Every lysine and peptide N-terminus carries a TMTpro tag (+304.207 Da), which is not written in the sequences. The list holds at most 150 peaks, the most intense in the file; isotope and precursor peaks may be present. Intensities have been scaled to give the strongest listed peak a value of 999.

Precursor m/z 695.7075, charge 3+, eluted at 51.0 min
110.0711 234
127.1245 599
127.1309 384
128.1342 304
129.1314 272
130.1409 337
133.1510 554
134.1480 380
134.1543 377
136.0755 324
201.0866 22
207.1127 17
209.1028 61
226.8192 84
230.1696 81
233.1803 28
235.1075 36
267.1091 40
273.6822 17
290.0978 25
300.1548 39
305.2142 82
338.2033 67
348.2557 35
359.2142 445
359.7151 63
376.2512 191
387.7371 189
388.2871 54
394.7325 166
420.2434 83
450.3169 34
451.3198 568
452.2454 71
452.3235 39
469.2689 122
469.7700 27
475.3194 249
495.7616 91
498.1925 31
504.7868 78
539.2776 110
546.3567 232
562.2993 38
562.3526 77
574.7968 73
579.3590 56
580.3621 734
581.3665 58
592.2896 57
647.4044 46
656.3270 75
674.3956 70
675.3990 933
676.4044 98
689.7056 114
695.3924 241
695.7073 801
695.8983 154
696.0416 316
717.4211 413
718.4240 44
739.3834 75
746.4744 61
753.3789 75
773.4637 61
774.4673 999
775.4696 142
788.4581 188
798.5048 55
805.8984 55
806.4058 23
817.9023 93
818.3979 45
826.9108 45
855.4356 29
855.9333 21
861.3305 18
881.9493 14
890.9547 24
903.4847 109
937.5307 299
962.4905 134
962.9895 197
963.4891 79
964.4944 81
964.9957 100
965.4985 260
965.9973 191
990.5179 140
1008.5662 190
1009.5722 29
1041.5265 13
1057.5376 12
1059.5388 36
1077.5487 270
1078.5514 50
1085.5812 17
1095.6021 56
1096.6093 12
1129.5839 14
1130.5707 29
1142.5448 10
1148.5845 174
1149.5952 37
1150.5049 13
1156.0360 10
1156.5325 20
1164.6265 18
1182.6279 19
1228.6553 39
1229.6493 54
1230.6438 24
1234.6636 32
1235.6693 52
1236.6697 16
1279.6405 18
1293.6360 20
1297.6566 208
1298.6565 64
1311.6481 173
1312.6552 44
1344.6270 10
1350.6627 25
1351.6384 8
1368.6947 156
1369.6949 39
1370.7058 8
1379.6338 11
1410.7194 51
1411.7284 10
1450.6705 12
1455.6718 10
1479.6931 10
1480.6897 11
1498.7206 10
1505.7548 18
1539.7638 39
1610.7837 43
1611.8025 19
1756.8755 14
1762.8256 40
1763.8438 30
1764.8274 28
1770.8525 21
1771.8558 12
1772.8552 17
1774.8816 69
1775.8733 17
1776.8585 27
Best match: AVAEVYASSDAHEK
ID confidence: 99%
PTMs: only the fixed ones | Elemental formula: C79[13C]14H147N19[15N]4O30 | Monoisotopic mass: 2084.1035 Da | Explained intensity: 80% | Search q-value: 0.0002
Labelled peaks: 110.0711 imm(H), 127.1245 reporter, 127.1309 reporter, 128.1342 reporter, 129.1314 reporter, 130.1409 reporter, 133.1510 reporter, 134.1480 reporter, 134.1543 reporter, 136.0755 imm(Y), 201.0866 internal AE, 207.1127 internal YA-CO, 209.1028 internal AH, 235.1075 internal YA, 267.1091 internal HE, 290.0978 internal SSD, 300.1548 internal VAE, 305.2142 cleaved tag, 348.2557 a1, 359.2142 y3^2, 359.7151 y3^2+i, 376.2512 b1, 394.7325 y4^2, 451.3198 y1, 452.2454 y5^2, 452.3235 y1+i, 475.3194 b2, 495.7616 y6^2, 539.2776 y7^2, 546.3567 b3, 562.3526 y2-H2O, 574.7968 y8^2, 580.3621 y2, 581.3665 y2+i, 647.4044 a4, 656.3270 y9^2, 675.3990 b4, 676.4044 b4+i, 689.7056 precursor-H2O^3, 695.7073 precursor^3, 696.0416 precursor^3+i, 717.4211 y3, 718.4240 y3+i, 746.4744 a5, 753.3789 b12^2, 774.4673 b5, 775.4696 b5+i, 788.4581 y4, 805.8984 y12^2, 806.4058 y12^2+i, 817.9023 b13^2, 818.3979 b13^2+i, 855.4356 y13^2, 855.9333 y13^2+i, 903.4847 y5, 937.5307 b6, 990.5179 y6, 1008.5662 b7, 1009.5722 b7+i, 1059.5388 y7-H2O, 1077.5487 y7, 1078.5514 y7+i, 1095.6021 b8, 1096.6093 b8+i, 1130.5707 y8-H2O, 1148.5845 y8, 1149.5952 y8+i, 1164.6265 b9-H2O, 1182.6279 b9, 1279.6405 b10-H2O, 1293.6360 y9-H2O, 1297.6566 b10, 1298.6565 b10+i, 1311.6481 y9, 1312.6552 y9+i, 1368.6947 b11, 1369.6949 b11+i, 1370.7058 b11+2i, 1410.7194 y10, 1411.7284 y10+i, 1505.7548 b12, 1539.7638 y11, 1610.7837 y12

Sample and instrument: Protease for the digest: trypsin. Mass spectrometer used: Orbitrap Fusion Lumos.